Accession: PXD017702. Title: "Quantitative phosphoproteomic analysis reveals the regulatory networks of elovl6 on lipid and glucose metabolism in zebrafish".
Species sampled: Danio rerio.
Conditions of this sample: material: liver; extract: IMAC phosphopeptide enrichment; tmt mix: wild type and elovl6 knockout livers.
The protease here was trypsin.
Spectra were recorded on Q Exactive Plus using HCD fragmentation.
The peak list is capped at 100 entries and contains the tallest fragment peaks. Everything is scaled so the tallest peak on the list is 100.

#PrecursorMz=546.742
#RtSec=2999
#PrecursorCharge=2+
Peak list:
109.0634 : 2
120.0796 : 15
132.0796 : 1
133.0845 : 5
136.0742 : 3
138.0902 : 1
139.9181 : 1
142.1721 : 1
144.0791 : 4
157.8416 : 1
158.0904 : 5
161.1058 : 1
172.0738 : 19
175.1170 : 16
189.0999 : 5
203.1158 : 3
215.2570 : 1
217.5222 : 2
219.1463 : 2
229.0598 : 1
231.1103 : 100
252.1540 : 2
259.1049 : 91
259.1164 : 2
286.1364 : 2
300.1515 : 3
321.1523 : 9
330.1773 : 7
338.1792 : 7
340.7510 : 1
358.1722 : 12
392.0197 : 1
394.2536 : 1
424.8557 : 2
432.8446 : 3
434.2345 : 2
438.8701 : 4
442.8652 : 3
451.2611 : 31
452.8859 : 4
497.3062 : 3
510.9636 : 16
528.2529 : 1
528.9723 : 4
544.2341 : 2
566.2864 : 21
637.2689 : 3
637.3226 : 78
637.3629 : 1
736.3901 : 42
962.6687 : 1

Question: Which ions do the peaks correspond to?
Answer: 120.0796 = imm F | 136.0742 = imm Y | 158.0904 = y1-NH3 | 175.1170 = y1 | 259.1049 = b2-H3PO4 | 286.1364 = internal VAD | 300.1515 = internal ADL | 321.1523 = y2-NH3 | 338.1792 = y2 | 358.1722 = b3-H3PO4 | 434.2345 = y3-NH3 | 451.2611 = y3 | 544.2341 = b5-H3PO4 | 566.2864 = y4 | 637.3226 = y5 | 736.3901 = y6

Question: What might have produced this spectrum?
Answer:
1) [+42.0106]-S[+79.9663]FVADLYR (very strong)

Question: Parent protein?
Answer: UTP--glucose-1-phosphate uridylyltransferase (ugp2a, B8JMZ1), residues 2 to 9.

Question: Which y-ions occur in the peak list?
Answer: y1, y2, y3, y4, y5 and y6.

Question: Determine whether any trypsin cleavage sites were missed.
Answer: No.